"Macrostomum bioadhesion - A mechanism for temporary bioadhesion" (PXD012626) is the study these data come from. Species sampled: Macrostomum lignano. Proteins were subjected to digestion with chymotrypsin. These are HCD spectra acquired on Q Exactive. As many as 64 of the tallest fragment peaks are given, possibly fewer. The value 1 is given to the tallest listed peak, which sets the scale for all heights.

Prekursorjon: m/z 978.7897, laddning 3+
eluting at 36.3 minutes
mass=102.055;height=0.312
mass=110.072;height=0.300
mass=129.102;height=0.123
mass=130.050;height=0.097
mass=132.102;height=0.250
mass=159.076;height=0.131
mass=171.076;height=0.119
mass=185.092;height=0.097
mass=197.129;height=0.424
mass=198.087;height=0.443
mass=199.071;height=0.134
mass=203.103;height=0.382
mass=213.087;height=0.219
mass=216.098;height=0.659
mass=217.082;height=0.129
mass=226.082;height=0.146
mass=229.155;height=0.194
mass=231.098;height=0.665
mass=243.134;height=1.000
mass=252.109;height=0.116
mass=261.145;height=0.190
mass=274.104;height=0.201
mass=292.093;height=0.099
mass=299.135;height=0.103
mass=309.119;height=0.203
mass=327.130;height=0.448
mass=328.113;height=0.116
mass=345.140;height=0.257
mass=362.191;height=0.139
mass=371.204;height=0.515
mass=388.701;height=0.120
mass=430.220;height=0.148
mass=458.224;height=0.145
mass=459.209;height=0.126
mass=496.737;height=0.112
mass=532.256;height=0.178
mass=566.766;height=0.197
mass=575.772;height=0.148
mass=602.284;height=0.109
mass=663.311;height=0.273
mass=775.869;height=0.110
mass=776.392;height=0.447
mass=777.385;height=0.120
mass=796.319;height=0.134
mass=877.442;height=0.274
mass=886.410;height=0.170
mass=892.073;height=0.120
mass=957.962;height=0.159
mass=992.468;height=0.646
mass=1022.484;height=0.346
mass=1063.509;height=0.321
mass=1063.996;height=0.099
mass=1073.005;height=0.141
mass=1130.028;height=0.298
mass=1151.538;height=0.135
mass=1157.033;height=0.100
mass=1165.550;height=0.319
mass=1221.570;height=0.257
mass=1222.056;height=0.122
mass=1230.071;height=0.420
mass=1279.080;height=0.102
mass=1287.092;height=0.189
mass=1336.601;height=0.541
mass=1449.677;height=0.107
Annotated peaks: 132.102: y1 +L, 261.145: y2 +E, 362.191: y3 +T, 371.204: b3 +RVD, 663.311: b5 +YE, 776.392: b6 +L, 388.701: b6++, 877.442: b7 +T, 992.468: b8 +D, 496.737: b8++, 1063.509: b9 +A, 532.256: b9++, 575.772: b10++ +S, 1221.570: b11 +A, 1336.601: b12 +D, 1449.677: b13 +L, 775.869: b14++ +T, 957.962: b17++ +INH, 1022.484: b18++ +E, 1073.005: b19++ +T, 1130.028: b20++ +N, 1165.550: b21++ +A, 1230.071: b22++ +E, 1287.092: b23++ +N, 243.134: y2-H2O, 458.224: y4-H2O, 459.209: y4-NH3, 430.220: b7-H2O++, 566.766: b10-H2O++, 602.284: b11-H2O++, 1063.996: b19-H2O++, 1157.033: b21-NH3++, 159.076: internal AS, 198.087: internal TN-H2O, 199.071: internal TD-H2O, 203.103: internal ET-CO, 213.087: internal ET-H2O, 216.098: internal TN, 217.082: internal TD, 231.098: internal ET, 252.109: internal NH, 274.104: internal DAS, 327.130: internal ETN-H2O, 345.140: internal ETN, 102.055: imm E, 110.072: imm H
Candidates:
  RVDYELTDASADLTINHETNAENTEL | 99%
Modified residues: none
Formula: C122H192N34O50
Theoretical neutral mass: 2933.3527 Da
Order taken from the database: R1-D3, Y4-E5, I15-H17